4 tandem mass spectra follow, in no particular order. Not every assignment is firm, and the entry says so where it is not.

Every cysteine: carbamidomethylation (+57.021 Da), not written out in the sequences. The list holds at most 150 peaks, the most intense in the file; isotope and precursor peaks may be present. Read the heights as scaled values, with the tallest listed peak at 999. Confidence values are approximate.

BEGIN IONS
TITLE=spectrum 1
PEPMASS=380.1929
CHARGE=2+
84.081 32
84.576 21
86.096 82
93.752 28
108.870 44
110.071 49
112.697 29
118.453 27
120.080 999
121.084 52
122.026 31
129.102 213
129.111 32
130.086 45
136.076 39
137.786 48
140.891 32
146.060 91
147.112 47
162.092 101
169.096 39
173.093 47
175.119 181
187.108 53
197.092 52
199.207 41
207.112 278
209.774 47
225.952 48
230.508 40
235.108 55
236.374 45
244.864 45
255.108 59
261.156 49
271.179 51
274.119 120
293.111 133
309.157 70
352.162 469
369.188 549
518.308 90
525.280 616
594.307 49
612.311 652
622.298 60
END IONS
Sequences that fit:
- FSGVPD(-18.01)R: 0.90
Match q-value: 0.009
Precursor neutral mass: 758.371 Da
Interpreted peaks:
175.119,y1
369.188,y3
525.280,y5
612.311,y6
235.108,b2
255.108,y2-NH3
352.162,y3-NH3
594.307,y6-H2O
274.119,b3-H2O
207.112,a2
120.080,immonium F
121.084,immonium F M+1

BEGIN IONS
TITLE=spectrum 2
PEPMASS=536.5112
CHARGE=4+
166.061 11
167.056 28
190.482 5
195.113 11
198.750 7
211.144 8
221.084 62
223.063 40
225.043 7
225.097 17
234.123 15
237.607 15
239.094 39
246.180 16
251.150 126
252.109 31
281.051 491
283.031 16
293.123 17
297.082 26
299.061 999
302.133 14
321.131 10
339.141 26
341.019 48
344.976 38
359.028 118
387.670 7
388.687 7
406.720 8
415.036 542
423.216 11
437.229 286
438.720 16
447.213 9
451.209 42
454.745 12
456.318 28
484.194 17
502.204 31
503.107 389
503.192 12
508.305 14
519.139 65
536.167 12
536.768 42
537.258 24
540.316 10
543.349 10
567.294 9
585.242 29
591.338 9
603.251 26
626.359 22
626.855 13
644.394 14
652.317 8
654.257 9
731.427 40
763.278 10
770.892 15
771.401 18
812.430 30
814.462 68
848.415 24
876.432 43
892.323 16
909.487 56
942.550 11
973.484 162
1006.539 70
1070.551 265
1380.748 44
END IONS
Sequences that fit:
- HNSYTCEATHKT(-18.01)STSPIVK: 0.35
Precursor neutral mass: 2142.016 Da
Interpreted peaks:
246.180,y2
456.318,y4
543.349,y5
644.394,y6
731.427,y7
814.462,y8
942.550,y9
540.316,y10(2+)
626.359,y12(2+)
1380.748,y13
770.892,y14(2+)
252.109,b2
339.141,b3
502.204,b4
603.251,b5
302.133,b5(2+)
763.278,b6
892.323,b7
321.131,b3-H2O
484.194,b4-H2O
585.242,b5-H2O
293.123,b5-H2O(2+)
626.855,y12(2+) M+1

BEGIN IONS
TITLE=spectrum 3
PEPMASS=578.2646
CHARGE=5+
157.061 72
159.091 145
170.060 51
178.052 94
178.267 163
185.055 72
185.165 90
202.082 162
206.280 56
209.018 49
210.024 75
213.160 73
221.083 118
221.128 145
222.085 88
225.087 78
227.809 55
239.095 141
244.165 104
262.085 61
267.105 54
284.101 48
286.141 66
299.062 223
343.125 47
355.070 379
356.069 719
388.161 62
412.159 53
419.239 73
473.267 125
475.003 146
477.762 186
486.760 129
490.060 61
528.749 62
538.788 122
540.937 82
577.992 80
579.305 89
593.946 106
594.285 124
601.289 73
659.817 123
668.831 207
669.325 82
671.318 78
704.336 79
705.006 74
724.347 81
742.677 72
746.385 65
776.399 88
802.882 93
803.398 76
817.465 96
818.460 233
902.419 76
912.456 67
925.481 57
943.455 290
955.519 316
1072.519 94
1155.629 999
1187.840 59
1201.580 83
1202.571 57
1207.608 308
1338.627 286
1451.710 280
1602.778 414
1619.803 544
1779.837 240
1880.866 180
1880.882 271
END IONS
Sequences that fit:
- SNWEAGNTFTCS(-18.01)VLHEGLHNHHTEK: 0.15
- SNWEAGNTFT(-18.01)CSVLHEGLHNHHTEK: 0.10
- SNWEAGNT(-18.01)FTCSVLHEGLHNHHTEK: 0.05
The peaks do not settle the modification site.
Precursor neutral mass: 2886.287 Da
Interpreted peaks for the first candidate:
902.419,y7
1072.519,y9
1201.580,y10
601.289,y10(2+)
1338.627,y11
1451.710,y12
1619.803,y14
1779.837,y15
593.946,y15(3+)
1880.882,y16
202.082,b2
388.161,b3
1602.778,y14-NH3
185.055,b2-NH3
419.239,internal S(-18.01)VLH
159.091,immonium W
594.285,y15(3+) M+1

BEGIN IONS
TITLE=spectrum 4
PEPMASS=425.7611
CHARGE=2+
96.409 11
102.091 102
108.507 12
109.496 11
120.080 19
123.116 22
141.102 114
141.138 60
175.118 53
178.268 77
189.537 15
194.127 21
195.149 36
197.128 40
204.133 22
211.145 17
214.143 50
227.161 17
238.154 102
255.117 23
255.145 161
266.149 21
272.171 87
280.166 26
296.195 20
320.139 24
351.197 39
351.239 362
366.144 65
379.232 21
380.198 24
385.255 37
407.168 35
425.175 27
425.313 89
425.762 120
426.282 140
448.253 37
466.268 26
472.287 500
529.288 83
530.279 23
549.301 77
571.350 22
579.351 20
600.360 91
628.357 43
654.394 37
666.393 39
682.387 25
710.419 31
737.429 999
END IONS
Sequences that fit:
- LS(-18.01)PVISPR: 0.80
- LS(-18.01)PVSIPR: 0.10
These differ by one swap of neighbours.
Precursor neutral mass: 849.508 Da
Interpreted peaks for the first candidate:
175.118,y1
272.171,y2
472.287,y4
571.350,y5
737.429,y7
280.166,b3
379.232,b4
579.351,b6
255.145,y2-NH3
351.239,a4
425.762,precursor(2+)
197.128,internal PV
266.149,internal S(-18.01)PV

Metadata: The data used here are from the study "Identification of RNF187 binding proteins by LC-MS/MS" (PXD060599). The specimen is from Homo sapiens. The study asks which proteins bind the E3 ubiquitin ligase RNF187 in human spermatogonial stem cells. A human spermatogonial stem cell line was transfected with either a GFP control plasmid or a Flag-RNF187 plasmid. Anti-Flag immunoprecipitates were analysed by in-gel digestion and label-free LC-MS/MS. Anti-Flag immunoprecipitation from transfected SSC lysates; SDS-PAGE, in-gel DTT/IAA reduction-alkylation, trypsin digestion, StageTip desalting; nano-LC (Easy-nLC 1200, C18 75 µm x 160 mm) on Orbitrap Fusion Lumos, DDA, HCD, label-free. Recorded for this sample: strain: human spermatogonial stem cell line; material: cell lysate immunoprecipitate; treatment: GFP control (anti-Flag IP); genotype: GFP control plasmid; medium: DMEM/F-12 with 10% FBS; extract: anti-Flag immunoprecipitation, in-gel tryptic digest. Digestion was done with trypsin. The peptides were measured on Orbitrap Fusion Lumos. Fragment m/z values are singly charged equivalents where a charge could be assigned, and as recorded otherwise.